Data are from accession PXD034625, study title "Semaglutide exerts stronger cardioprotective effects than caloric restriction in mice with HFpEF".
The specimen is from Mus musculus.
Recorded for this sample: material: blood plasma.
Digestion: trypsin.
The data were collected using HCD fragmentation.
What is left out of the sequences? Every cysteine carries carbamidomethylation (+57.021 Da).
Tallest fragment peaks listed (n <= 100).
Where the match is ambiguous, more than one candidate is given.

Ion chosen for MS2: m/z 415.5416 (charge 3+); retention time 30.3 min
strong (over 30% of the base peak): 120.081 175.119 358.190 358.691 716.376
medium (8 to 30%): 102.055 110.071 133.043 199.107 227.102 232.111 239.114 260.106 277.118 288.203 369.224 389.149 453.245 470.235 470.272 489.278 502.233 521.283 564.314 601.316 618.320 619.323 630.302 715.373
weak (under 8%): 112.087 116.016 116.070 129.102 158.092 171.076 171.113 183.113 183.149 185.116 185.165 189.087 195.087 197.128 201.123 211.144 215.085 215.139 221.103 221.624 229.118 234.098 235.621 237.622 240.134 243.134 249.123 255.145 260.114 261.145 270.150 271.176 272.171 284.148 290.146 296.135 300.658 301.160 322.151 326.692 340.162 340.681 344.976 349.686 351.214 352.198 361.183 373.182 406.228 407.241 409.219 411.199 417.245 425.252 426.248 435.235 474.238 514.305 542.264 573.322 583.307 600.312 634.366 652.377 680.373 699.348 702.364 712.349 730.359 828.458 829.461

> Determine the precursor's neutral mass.
1243.603 Da, i.e. (m/z − 1.00728) × 3.

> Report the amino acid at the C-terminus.
Arginine, symbol R.

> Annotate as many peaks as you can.
102.055 imm E, 112.087 imm R-NH3, 133.043 a1, 158.092 y1-NH3, 175.119 y1, 185.116 y3++, 232.111 a2, 255.145 y2-NH3, 260.106 b2, 272.171 y2, 351.214 y3-H2O, 352.198 y3-NH3, 369.224 y3, 389.149 b3, 453.245 y4-NH3, 470.272 y4, 474.238 a4, 502.233 b4, 630.302 y5

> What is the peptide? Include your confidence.
CVEILCTPPR
Chance of being right: 99%
Further peaks fit a co-eluting peptide: HTTIFEVLPEKADR, 4+, precursor 414.72. Ions: 239.114 b2, 290.146 y2, 340.162 b3, 361.183 y3, 489.278 y4, 600.312 b5, 618.320 y5, 715.373 y6, 828.458 y7